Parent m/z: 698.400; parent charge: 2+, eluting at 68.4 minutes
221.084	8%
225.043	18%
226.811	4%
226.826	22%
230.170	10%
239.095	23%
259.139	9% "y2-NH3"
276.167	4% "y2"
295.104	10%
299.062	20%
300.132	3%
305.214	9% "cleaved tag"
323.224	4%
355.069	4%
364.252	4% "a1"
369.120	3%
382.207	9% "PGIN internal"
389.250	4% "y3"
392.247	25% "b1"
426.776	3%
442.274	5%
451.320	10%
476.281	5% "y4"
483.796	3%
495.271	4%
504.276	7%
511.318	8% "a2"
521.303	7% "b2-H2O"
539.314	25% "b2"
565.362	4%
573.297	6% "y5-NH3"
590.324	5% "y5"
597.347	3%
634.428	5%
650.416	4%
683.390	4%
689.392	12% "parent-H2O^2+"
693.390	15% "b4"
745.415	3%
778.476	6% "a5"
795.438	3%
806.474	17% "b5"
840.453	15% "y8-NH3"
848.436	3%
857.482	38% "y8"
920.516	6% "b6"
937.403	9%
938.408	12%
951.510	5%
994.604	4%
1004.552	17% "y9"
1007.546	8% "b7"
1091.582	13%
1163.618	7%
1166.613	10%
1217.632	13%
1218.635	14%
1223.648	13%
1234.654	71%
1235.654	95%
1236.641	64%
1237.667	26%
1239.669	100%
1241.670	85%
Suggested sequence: [+304.2071]-SFPGINSLTR (very high, 99%)
Mods: a TMTpro tag on the N-terminus | Matched intensity: 26% | Bonds covered: 7 of 9 | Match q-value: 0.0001 | From protein: Uncharacterized protein (Bd2109, Q6MLA6) | Organism: Bdellovibrio bacteriovorus | Precursor neutral mass: 1394.785 Da | Order not fixed by the main ion series: P3-G4, T9-R10

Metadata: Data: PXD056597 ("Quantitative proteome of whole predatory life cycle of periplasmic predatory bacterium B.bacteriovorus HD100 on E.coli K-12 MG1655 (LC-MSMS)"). The origin of the sample is Bdellovibrio bacteriovorus HD100. Conditions of this sample: strain: HD100 and K-12 MG1655; material: cell pellet; genotype: wild type; medium: Ca/HEPES buffer. Digestion was done with trypsin. Source instrument: Orbitrap Fusion Lumos.